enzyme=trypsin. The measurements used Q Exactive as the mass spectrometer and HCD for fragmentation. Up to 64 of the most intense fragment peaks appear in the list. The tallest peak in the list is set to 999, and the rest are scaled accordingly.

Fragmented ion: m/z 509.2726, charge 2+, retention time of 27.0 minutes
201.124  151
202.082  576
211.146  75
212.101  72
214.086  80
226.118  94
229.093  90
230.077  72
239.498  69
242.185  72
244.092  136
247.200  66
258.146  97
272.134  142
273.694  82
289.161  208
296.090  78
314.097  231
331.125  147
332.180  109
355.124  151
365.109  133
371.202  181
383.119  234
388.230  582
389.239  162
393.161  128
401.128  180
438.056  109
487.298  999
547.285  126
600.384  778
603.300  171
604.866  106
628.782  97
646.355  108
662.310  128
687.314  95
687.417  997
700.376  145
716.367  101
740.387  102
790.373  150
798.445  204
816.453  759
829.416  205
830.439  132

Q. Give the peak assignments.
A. y2 (289.161), y3 (388.230), y4 (487.298), y5 (600.384), y6 (687.417), y7 (816.453), b2 (202.082), b3 (331.125), y2-NH3 (272.134), y3-NH3 (371.202), y7-H2O (798.445), b3-NH3 (314.097), b4-NH3 (401.128), internal SL (201.124), internal NE (244.092)

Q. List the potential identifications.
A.
* SNESLVVNR: very high

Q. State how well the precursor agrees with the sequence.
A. Against the calculated m/z of 509.2698, the error is +5.5 ppm.

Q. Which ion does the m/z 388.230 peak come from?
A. Peak at m/z 388.230, assigned y3: the last 3 residues (VNR), charge 1+.